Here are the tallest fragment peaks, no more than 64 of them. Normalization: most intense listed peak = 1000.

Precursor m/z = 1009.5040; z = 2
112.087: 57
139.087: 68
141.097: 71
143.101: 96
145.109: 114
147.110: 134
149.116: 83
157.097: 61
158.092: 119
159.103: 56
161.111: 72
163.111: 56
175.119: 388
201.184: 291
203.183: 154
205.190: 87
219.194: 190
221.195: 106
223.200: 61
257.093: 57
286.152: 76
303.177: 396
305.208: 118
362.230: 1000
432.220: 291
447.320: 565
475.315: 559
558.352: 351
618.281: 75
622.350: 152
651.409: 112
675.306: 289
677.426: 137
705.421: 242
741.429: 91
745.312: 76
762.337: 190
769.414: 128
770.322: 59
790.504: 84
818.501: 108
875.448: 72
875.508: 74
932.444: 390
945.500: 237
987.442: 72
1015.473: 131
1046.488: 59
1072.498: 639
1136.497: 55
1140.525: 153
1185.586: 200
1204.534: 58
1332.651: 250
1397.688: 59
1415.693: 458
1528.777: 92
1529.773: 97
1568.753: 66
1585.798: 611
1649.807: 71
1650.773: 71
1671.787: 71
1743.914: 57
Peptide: (+304.21)-GIM(+15.99)FIGM(+15.99)GISGGEEGAR
Estimated probability: 0.99
PTMs: an iTRAQ 8-plex tag on the N-terminus, oxidation on M3 and oxidation on M7
Molecular formula: C78[13C]7H140N23[15N]O28S2
Monoisotopic mass: 2016.9916 Da
Cleavages seen: 12 of 16
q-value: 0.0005
Source protein: phosphogluconate dehydrogenase (NADP(+)-dependent, decarboxylating) (PTTT1_LOCUS53780, A0A8J9T7Q1)
Species: Phaeodactylum tricornutum
Measured neutral mass: 2016.993 Da
Peak identities: 112.087 (imm. R-NH3); 158.092 (y1-NH3); 175.119 (y1); 286.152 (y3-NH3); 303.177 (y3); 362.230 (b1); 432.220 (y4); 447.320 (a2); 475.315 (b2); 558.352 (b3-CH4SO); 618.281 (y6); 622.350 (b3); 675.306 (y7); 705.421 (b4-CH4SO); 741.429 (a4); 745.312 (y8-NH3); 762.337 (y8); 769.414 (b4); 818.501 (b5-CH4SO); 932.444 (y10); 1015.473 (y11-CH4SO); 1072.498 (y12-CH4SO); 1136.497 (y12); 1185.586 (y13-CH4SO); 1332.651 (y14-CH4SO); 1568.753 (b13-H2O)

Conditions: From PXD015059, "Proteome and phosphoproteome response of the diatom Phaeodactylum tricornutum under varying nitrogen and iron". The sample was prepared from Phaeodactylum tricornutum. Recorded for this sample: material: cells. The digestion used trypsin. Data were collected on LTQ Orbitrap Velos.